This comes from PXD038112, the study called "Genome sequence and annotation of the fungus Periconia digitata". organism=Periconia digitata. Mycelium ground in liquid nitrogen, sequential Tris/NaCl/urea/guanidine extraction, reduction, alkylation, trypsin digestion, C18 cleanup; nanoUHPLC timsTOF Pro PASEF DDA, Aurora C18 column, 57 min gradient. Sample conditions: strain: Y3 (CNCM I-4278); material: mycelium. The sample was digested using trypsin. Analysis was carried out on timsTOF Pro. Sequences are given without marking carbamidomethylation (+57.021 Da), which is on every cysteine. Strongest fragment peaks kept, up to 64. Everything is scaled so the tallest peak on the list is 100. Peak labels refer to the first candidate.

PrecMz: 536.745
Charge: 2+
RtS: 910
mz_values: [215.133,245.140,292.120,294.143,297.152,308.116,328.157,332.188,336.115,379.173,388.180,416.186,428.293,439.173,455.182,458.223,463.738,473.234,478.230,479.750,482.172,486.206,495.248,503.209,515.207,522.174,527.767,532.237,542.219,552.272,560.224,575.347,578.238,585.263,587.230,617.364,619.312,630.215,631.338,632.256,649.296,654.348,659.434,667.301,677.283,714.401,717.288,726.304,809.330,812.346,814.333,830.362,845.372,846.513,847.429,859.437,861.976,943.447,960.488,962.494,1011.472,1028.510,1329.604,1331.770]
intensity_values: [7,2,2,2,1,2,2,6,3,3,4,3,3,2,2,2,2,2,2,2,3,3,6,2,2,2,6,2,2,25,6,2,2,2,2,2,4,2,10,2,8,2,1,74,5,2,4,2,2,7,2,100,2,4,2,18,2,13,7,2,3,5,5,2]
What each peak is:
  332.188 y3 +ANK
  495.248 y4 +Y
  552.272 y5 +G
  667.301 y6 +D
  830.362 y7 +Y
  943.447 y8 +L
  578.238 b5
  812.346 b7 +YA
  478.230 y4-17
  649.296 y6-18
  388.180 b3-18
  503.209 b4-18
  560.224 b5-18
  215.133 a2
  336.115 int(YDG)
Assignment: ELYDGYANK (high)
Molecular formula: C48H69N11O17 | Calculated monoisotopic mass: 1071.4873 Da | Backbone bonds with an ion: 7 of 8 | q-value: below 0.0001 | From protein: Uncharacterized protein (PDIGIT_LOCUS7292, A0A9W4XQX5) | Location: 280-288 | Taxon: Periconia digitata | Order taken from the database: N8-K9